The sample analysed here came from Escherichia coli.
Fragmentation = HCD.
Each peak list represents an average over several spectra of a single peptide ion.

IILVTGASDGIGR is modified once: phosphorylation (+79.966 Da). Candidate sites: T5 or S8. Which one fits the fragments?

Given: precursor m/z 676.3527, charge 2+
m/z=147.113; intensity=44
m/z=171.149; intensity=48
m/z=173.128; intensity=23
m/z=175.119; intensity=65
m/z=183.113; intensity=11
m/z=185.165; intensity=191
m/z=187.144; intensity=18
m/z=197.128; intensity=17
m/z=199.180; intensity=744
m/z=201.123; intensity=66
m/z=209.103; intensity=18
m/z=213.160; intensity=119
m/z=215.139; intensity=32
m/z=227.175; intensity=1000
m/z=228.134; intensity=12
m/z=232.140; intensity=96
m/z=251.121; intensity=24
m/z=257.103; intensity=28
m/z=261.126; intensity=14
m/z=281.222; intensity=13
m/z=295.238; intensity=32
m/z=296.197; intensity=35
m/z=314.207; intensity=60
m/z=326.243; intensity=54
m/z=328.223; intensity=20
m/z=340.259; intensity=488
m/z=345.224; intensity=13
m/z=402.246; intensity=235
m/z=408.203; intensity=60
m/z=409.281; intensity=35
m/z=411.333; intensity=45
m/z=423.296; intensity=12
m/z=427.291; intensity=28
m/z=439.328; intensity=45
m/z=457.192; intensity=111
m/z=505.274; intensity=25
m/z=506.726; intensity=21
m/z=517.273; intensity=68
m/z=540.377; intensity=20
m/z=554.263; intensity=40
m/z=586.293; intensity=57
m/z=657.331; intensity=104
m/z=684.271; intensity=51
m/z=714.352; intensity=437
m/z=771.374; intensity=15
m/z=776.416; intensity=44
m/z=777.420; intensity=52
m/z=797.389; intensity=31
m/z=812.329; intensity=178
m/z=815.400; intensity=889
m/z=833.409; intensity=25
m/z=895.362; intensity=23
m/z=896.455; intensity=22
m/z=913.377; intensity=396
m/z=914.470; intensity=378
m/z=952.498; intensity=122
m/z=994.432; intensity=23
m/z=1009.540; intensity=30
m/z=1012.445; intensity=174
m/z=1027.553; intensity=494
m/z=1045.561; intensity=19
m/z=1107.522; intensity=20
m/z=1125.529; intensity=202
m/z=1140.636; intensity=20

b5 at 540.377, y6 at 684.271 and y8 at 812.329 can be explained by S8 but not by T5. Modified at S8: IILVTGAS(+79.97)DGIGR.

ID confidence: 99%
Annotated peaks: 227.175 (b2), 815.400 (y9-H3PO4), 199.180 (a2), 1027.553 (y11-H3PO4), 340.259 (b3), 714.352 (y8-H3PO4), 913.377 (y9), 914.470 (y10-H3PO4), 402.246 (y4), 1125.529 (y11), 185.165 (internal LV-CO), 812.329 (y8), 1012.445 (y10), 213.160 (internal LV), 457.192 (y9 2+), 657.331 (y7-H3PO4), 232.140 (y2), 517.273 (y5), 201.123 (internal VT), 175.119 (y1), 408.203 (y9-H3PO4 2+), 314.207 (internal LVT), 586.293 (y6-H3PO4), 326.243 (internal ILV), 684.271 (y6), 411.333 (a4), 439.328 (b4), 554.263 (y11-H2O 2+), 296.197 (internal LVT-H2O), 427.291 (internal ILVT), 895.362 (y9-H2O), 173.128 (internal VT-CO), 994.432 (y10-H2O), 506.726 (y10 2+), 540.377 (b5), 1107.522 (y11-H2O), 1140.636 (y12-H3PO4), 345.224 (y3), 228.134 (internal GIG), 183.113 (internal VT-H2O)